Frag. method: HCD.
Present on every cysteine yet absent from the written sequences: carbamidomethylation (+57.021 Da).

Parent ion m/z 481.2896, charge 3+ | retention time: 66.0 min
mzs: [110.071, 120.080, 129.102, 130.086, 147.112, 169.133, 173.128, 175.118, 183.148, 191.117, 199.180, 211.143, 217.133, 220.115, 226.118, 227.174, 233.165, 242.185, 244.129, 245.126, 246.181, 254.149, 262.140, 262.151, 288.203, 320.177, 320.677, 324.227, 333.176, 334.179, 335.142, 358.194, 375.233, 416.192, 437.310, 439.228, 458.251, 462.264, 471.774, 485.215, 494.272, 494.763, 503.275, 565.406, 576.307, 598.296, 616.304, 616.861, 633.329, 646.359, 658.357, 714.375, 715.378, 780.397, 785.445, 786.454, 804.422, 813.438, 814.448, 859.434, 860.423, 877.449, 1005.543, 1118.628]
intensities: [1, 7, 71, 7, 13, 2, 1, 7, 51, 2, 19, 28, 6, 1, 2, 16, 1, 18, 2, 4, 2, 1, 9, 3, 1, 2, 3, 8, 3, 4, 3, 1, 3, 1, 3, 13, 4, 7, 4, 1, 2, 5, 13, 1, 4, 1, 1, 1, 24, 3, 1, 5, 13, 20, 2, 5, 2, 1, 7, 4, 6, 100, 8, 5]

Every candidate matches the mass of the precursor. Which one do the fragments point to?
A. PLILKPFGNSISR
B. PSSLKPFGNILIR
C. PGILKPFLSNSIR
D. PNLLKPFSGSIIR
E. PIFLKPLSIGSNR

Choice A, PLILKPFGNSISR. Matched b and y fragment ions: 16 for A, 3 for B, 4 for C, 2 for D and 3 for E.

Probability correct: 0.99
Peak annotations: 877.449 y8, 183.148 a2, 211.143 b2, 633.329 y6, 780.397 y7, 199.180 int LI-CO, 242.185 int LK, 227.174 int LI, 439.228 y8²⁺, 503.275 y9²⁺, 1005.543 y9, 324.227 b3, 175.118 y1, 120.080 imm F, 462.264 y4, 860.423 y8-NH3, 1118.628 y10, 494.763 y9-NH3²⁺, 576.307 y5, 245.126 y2-NH3, 859.434 y8-H2O, 262.151 y2, 437.310 b4, 375.233 y3, 494.272 y9-H2O²⁺, 616.304 y6-NH3, 565.406 b5, 416.192 int PFGN